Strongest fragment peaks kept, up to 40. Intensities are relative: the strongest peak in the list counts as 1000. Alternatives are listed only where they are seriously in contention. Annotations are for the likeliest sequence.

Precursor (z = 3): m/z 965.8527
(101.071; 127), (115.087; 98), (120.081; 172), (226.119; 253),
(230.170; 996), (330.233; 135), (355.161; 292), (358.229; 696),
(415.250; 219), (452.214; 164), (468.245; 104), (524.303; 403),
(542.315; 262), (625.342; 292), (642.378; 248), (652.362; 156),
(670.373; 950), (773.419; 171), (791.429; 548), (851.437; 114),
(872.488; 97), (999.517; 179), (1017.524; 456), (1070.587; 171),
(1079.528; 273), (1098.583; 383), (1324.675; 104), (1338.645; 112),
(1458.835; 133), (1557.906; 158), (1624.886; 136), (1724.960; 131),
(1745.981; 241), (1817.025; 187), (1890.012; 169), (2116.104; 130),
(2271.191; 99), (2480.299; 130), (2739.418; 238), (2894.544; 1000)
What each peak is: tag ion = 230.17 | y6 = 625.34 | y10 = 1079.53 | b12 = 1745.98 | b2 = 415.25 | b13 = 1817.03 | b10 = 1557.91 | b9 = 1458.84 | immonium Q = 101.07 | y8 = 851.44 | y13 = 1338.65 | b17 = 2271.19
Leading candidate: [TMT6plex]-GQPLSPEK[TMT6plex]YVTSAPMPEPQAPGR [0.85]; or none of these [0.15]
Chemical formula: C123[13C]8H209N31[15N]2O38S; Backbone bonds with an ion: 7 of 22; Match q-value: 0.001; From protein: Immunoglobulin heavy constant mu (IGHM, P01871); Protein's organism: Homo sapiens; Precursor neutral mass: 2894.536 Da; Order not fixed by the main ion series: G1-Q2, P3-Y9, T11-S12, P14-M15, P16-E17, P18-R23

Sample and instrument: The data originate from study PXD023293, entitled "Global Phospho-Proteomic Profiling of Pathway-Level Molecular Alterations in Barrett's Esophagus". Species of origin: Homo sapiens. Recorded for this sample: material: esophageal biopsy; multiplexed: Barrett's esophagus, paired adjacent normal and non-Barrett's control biopsies. Digestion protease: trypsin. Which instrument? Q Exactive HF-X. Fragment m/z values are singly charged equivalents where a charge could be assigned, and as recorded otherwise.